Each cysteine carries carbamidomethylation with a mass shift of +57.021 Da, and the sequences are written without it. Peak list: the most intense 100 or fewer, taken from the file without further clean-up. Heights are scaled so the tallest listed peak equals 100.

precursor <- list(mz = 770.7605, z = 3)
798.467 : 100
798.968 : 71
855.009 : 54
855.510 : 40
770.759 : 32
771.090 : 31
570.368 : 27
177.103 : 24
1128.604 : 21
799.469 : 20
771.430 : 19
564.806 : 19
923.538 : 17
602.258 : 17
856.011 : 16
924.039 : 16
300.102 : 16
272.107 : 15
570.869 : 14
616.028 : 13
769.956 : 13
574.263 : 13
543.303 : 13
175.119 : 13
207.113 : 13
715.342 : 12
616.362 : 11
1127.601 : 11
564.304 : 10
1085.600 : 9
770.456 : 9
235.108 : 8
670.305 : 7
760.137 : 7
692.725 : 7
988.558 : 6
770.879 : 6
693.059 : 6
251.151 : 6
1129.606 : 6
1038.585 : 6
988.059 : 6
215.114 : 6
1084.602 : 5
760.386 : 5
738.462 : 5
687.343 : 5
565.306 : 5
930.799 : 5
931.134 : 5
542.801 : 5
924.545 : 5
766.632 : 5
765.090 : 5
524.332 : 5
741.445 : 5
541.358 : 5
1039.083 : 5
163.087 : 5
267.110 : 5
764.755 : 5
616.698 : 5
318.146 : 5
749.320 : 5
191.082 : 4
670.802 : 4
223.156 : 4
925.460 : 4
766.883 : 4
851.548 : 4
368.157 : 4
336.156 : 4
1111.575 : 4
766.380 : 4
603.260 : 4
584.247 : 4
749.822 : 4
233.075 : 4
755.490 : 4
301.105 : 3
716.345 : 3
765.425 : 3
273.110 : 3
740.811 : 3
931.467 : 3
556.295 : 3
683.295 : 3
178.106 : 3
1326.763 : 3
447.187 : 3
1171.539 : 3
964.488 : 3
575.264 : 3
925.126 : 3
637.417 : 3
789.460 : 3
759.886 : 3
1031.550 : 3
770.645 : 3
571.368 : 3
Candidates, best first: {"SFTEHLGGGGLDASLLTLPLRR": "confident, 99%"}
Mods: none
Molecular formula: C102H168N30O31
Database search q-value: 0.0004
Protein: Glucoamylase (NITINOP_0669, A0A0S4KMG9)
Residues: 463-484
Taxon: Candidatus Nitrospira
Neutral mass: 2309.260 Da
Interpreted peaks:
798.467,y16²⁺
798.968,y16²⁺ iso1
855.009,y17²⁺
855.510,y17²⁺ iso1
770.759,parent³⁺
771.090,parent³⁺ iso1
570.368,y10²⁺
799.469,y16²⁺ iso2
771.430,parent³⁺ iso2
923.538,y18²⁺
602.258,b5
856.011,y17²⁺ iso2
924.039,y18²⁺ iso1
570.869,y10²⁺ iso1
574.263,a5
175.119,y1
207.113,a2
715.342,b6
235.108,b2
692.725,y20³⁺
988.558,y19²⁺ iso1
693.059,y20³⁺ iso1
251.151,HL internal
1038.585,y20²⁺
988.059,y19²⁺
738.462,y6-NH3
687.343,a6
924.545,y18²⁺ iso2
765.090,parent-H2O³⁺ iso1
524.332,y4-NH3
741.445,y14²⁺
541.358,y4
1039.083,y20²⁺ iso1
267.110,EH internal
764.755,parent-H2O³⁺
318.146,b3-H2O
223.156,HL-CO internal
851.548,y7-NH3
368.157,TEH internal
336.156,b3
603.260,b5 iso1
584.247,b5-H2O
755.490,y6
716.345,b6 iso1
765.425,parent-H2O³⁺ iso2
447.187,b4-H2O
1171.539,b12
575.264,a5 iso1
637.417,y5-NH3
789.460,y16-H2O²⁺
571.368,y10²⁺ iso2

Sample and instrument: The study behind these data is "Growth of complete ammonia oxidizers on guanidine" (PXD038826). Taxonomy: Candidatus Nitrospira inopinata. Proteins were proteolysed with trypsin. Fragmentation was carried out by HCD, with Q Exactive HF as the instrument.